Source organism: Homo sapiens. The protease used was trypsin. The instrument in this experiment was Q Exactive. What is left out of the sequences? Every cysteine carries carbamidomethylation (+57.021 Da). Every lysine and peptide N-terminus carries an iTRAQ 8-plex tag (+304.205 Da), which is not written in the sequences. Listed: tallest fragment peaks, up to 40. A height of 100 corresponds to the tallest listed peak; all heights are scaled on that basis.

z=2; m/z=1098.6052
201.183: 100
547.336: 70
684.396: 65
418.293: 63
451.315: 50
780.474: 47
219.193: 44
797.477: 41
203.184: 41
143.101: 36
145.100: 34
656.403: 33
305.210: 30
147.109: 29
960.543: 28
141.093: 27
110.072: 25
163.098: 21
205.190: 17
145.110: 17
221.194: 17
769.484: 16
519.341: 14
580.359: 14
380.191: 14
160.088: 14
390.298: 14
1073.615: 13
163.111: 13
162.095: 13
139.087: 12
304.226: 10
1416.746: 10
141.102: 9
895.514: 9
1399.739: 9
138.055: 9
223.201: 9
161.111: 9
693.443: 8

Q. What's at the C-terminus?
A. It is lysine (K).

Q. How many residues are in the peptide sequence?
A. Peptide length = 13 residues.

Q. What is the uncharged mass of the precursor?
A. 2195.196 Da, calculated as (m/z − 1.00728) × 2.

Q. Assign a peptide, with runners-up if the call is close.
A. LEHLYLNNN[Deamidated]SIEK [near certain, 98%]

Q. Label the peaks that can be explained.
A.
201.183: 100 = n/a
547.336: 70 = b2
684.396: 65 = b3
418.293: 63 = b1
451.315: 50 = y1
780.474: 47 = y4
219.193: 44 = n/a
797.477: 41 = b4
203.184: 41 = n/a
143.101: 36 = n/a
145.100: 34 = n/a
656.403: 33 = a3
305.210: 30 = cleaved tag
147.109: 29 = n/a
960.543: 28 = b5
141.093: 27 = n/a
110.072: 25 = imm H
163.098: 21 = n/a
205.190: 17 = n/a
145.110: 17 = n/a
221.194: 17 = n/a
769.484: 16 = a4
519.341: 14 = a2
580.359: 14 = y2
380.191: 14 = internal-EHL
160.088: 14 = n/a
390.298: 14 = a1
1073.615: 13 = b6
163.111: 13 = n/a
162.095: 13 = n/a
139.087: 12 = n/a
304.226: 10 = n/a
1416.746: 10 = b9
141.102: 9 = n/a
895.514: 9 = y5
1399.739: 9 = y9
138.055: 9 = n/a
223.201: 9 = n/a
161.111: 9 = n/a
693.443: 8 = y3

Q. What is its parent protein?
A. Prolargin (PRELP, P51888), residues 313 to 325.